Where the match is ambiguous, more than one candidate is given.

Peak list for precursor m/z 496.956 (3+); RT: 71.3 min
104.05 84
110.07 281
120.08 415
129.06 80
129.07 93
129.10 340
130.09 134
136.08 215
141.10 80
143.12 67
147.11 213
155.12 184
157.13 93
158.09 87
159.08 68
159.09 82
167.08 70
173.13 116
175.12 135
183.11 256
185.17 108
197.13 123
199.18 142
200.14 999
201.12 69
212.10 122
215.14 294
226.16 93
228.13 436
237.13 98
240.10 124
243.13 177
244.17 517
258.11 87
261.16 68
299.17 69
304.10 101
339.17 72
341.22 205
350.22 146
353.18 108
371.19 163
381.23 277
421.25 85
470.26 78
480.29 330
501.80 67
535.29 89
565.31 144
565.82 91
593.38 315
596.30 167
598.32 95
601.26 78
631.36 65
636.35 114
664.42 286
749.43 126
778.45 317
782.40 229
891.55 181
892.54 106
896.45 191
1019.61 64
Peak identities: 110.07 imm H, 129.10 y1-H2O, 130.09 y1-NH3, 147.11 y1, 200.14 a2, 215.14 internal LE-CO, 226.16 y2-H2O, 228.13 b2, 237.13 internal VH, 240.10 internal EQ-H2O, 243.13 internal LE, 244.17 y2, 258.11 internal EQ, 299.17 internal LNA, 341.22 b3, 350.22 internal IVH, 353.18 internal LEQ-H2O, 371.19 internal LEQ, 381.23 y3, 421.25 internal AIVH, 470.26 b4, 480.29 y4, 501.80 y9-NH3 2+, 565.82 y10-H2O 2+, 593.38 y5, 598.32 b5, 631.36 y11 2+, 664.42 y6, 778.45 y7, 891.55 y8, 1019.61 y9
Leading candidate: NLLEQLNAIVHPK
Probability correct: 0.99
Modified residues: none
Chemical formula: C67H113N19O19
Share of listed intensity explained: 62%
Bond coverage: 11 of 12
Precursor neutral mass: 1487.846 Da

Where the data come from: The sample was obtained from Maribacter sp. MAR_2009_72. Sample conditions: strain: MAR_2009_72 (DSM 29384); material: cells; medium: HaHa_100V with 0.3 g/L casamino acids; treatment: galactose; dose: 2 g/L; time: harvest at OD600 0.25. Digestion protease: trypsin. How were the spectra acquired? On Q Exactive HF, using HCD.